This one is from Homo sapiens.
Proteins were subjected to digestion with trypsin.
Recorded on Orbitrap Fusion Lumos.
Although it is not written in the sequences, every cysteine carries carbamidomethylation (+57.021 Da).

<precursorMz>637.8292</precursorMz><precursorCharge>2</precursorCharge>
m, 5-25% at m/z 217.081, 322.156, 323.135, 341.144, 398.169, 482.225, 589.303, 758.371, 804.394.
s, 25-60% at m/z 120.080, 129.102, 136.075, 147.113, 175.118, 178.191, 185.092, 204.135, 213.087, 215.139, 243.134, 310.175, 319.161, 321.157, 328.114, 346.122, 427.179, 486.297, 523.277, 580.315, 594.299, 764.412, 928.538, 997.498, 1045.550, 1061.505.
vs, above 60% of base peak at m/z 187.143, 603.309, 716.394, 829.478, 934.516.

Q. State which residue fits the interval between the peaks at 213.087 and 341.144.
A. Observed 128.057, residue mass 128.059, matched to glutamine (Q).

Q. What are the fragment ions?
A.
  147.113 y1 +K
  310.175 y2 +Y
  594.299 y4 +HF
  764.412 y6 +GL
  934.516 y8 +GL
  580.315 y10^2+ +PQ
  213.087 b2 +DP
  341.144 b3 +Q
  398.169 b4 +G
  129.102 y1-H2O
  1045.550 y9-NH3
  523.277 y9-NH3^2+
  323.135 b3-H2O
  185.092 a2
  120.080 imm. F
  136.075 imm. Y

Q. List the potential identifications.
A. DPQGLGLHFYK
Assignment confidence: 0.99
Could also be: nothing close

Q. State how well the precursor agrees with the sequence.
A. The calculated value is m/z 637.8300, and the resulting error is -1.3 ppm.